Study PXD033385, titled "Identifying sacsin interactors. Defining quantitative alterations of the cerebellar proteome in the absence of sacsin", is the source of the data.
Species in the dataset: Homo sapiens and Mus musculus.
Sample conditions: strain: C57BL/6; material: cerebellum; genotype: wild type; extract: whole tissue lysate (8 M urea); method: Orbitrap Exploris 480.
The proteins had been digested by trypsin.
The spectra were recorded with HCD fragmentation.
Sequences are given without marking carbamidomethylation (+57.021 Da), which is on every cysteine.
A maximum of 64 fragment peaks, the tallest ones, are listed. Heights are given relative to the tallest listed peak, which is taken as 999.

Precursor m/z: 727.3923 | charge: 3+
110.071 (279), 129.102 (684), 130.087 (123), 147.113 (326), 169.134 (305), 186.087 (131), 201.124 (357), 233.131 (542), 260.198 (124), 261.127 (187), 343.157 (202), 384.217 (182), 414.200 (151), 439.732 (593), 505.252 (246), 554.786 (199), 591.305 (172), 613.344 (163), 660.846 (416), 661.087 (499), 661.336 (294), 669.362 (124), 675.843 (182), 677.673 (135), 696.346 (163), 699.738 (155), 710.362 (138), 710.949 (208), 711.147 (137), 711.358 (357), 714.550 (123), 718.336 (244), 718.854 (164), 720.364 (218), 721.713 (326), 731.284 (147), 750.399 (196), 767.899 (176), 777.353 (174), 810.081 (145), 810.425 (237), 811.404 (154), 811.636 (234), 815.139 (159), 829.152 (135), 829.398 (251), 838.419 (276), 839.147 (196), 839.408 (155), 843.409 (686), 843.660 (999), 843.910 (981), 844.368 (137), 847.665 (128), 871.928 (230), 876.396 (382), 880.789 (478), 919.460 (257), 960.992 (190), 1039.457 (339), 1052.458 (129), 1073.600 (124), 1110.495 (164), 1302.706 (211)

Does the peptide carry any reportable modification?
The answer is no.

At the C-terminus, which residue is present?
Lysine (K).

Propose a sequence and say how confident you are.
RTVQQHQMVNQALKEEIK
Confidence: confident

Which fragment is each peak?
| m/z | ion |
|---|---|
| 129.102 | y1-H2O |
| 439.732 | b7++ |
| 711.358 | b12++ |
| 721.713 | p-NH3+++ |
| 147.113 | y1 |
| 110.071 | immonium H |
| 505.252 | b8++ |
| 1302.706 | y11 |
| 554.786 | b9++ |
| 750.399 | b6 |
| 960.992 | b16++ |
| 675.843 | b11++ |
| 767.899 | b13++ |
| 613.344 | b5 |
| 260.198 | y2 |
| 130.087 | y1-NH3 |

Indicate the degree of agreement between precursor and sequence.
Error in ppm: +0.9 (calculated m/z 727.3917).

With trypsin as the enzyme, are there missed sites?
2 missed, following R1 and K14.

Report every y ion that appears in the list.
y1, y2 and y11.

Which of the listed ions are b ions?
b5, b6, b7, b8, b9, b11, b12, b13 and b16.